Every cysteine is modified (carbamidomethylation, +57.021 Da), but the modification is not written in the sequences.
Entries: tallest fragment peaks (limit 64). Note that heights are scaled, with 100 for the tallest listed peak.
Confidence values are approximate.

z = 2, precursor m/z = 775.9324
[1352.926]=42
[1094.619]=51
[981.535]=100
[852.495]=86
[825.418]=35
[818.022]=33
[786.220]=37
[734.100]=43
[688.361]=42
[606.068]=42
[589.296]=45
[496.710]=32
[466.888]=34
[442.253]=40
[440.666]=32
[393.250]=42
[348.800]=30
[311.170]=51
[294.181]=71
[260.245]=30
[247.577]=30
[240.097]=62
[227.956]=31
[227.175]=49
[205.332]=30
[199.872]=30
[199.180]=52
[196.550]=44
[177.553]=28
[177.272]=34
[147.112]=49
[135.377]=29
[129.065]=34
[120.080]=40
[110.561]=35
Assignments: 120.080 is immonium F; 147.112 is y1; 294.181 is y2; 311.170 is b3-H2O; 393.250 is y3; 852.495 is y8; 981.535 is y9; 1094.619 is y10
Putative peptide: VTQQLEGAFALVFK
Chance of being right: 90%
Precursor error: -0.1 ppm; Bonds covered: 6 of 13; Source protein: glutamine--fructose-6-phosphate transaminase (isomerizing) (GFPT1, A0A671UJ77); Observed mass: 1549.850 Da

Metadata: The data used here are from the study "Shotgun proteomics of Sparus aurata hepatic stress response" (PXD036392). Material from Sparus aurata was analysed. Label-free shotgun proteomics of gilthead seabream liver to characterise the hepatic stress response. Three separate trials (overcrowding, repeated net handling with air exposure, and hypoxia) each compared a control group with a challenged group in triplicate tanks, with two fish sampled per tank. The protease here was trypsin. These spectra were measured on Q Exactive.